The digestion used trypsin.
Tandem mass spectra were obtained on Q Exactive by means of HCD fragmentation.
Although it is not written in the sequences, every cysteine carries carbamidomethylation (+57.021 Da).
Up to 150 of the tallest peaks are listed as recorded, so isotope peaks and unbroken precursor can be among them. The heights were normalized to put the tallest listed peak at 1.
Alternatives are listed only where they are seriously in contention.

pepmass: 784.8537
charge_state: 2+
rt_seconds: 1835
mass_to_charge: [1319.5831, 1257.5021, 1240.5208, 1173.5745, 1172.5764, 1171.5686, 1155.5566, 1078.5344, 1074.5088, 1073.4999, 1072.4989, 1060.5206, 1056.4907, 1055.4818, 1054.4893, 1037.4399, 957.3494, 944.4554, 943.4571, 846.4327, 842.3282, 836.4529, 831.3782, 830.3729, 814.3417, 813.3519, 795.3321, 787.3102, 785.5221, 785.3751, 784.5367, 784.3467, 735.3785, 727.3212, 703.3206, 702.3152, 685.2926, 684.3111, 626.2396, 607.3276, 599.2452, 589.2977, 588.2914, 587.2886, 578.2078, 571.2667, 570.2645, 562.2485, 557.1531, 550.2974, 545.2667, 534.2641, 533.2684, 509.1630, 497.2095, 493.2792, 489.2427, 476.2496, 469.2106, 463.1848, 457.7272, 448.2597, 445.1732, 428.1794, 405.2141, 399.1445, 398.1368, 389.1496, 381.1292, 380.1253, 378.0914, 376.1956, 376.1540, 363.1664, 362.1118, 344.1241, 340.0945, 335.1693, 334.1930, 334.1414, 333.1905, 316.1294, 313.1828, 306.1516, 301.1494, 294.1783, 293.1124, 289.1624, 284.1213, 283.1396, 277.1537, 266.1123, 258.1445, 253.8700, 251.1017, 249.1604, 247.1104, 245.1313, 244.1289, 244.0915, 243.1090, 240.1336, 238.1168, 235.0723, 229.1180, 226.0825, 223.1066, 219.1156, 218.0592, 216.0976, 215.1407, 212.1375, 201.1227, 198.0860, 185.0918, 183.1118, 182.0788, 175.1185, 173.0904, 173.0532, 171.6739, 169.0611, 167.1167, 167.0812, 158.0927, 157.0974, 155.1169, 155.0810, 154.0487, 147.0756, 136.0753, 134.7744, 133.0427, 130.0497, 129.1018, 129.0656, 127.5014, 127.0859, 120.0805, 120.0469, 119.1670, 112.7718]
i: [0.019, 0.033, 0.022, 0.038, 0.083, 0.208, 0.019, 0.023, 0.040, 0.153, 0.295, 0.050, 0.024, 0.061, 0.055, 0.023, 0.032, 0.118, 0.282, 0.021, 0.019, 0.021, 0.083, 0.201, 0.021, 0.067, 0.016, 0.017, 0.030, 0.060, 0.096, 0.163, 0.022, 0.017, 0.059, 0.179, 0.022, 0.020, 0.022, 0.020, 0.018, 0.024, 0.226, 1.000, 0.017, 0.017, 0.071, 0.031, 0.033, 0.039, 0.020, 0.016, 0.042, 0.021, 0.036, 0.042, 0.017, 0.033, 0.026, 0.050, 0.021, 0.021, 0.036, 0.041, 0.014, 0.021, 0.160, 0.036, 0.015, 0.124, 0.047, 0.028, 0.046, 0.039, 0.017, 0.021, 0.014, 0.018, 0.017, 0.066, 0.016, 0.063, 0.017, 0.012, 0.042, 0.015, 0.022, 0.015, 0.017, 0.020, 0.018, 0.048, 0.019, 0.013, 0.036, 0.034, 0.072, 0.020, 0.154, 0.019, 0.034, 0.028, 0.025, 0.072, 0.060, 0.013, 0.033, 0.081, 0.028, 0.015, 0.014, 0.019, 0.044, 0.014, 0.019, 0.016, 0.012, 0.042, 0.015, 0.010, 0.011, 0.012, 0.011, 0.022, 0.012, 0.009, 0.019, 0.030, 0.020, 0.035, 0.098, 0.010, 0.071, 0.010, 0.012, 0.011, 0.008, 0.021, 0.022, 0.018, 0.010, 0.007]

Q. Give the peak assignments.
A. 175.1185: y1 | 289.1624: y2 | 376.1956: y3 | 587.2886: y5 | 702.3152: y6 | 830.3729: y7 | 943.4571: y8 | 1072.4989: y9 | 1171.5686: y10 | 251.1017: b2 | 398.1368: b3 | 497.2095: b4 | 158.0927: y1-NH3 | 570.2645: y5-NH3 | 684.3111: y6-H2O | 685.2926: y6-NH3 | 813.3519: y7-NH3 | 1054.4893: y9-H2O | 1055.4818: y9-NH3 | 334.1414: b3-CH4SO | 380.1253: b3-H2O | 562.2485: b5-CH4SO | 223.1066: a2 | 469.2106: a4 | 201.1227: int VE-CO | 216.0976: int QD-CO | 219.1156: int M(ox)V-CO | 229.1180: int VE | 235.0723: int SM(ox) | 244.0915: int QD | 247.1104: int M(ox)V | 376.1540: int M(ox)VE | 463.1848: int SM(ox)VE | 136.0753: immonium Y | 381.1292: b3-H2O 13C | 571.2667: y5-NH3 13C | 588.2914: y5 13C | 589.2977: y5 13C2 | 703.3206: y6 13C | 831.3782: y7 13C | 944.4554: y8 13C | 1056.4907: y9-NH3 13C | 1073.4999: y9 13C | 1074.5088: y9 13C2 | 1172.5764: y10 13C | 1173.5745: y10 13C2

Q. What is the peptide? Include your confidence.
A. YSM(ox)VELQDPNSNR (99%)

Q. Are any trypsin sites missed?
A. No missed cleavages.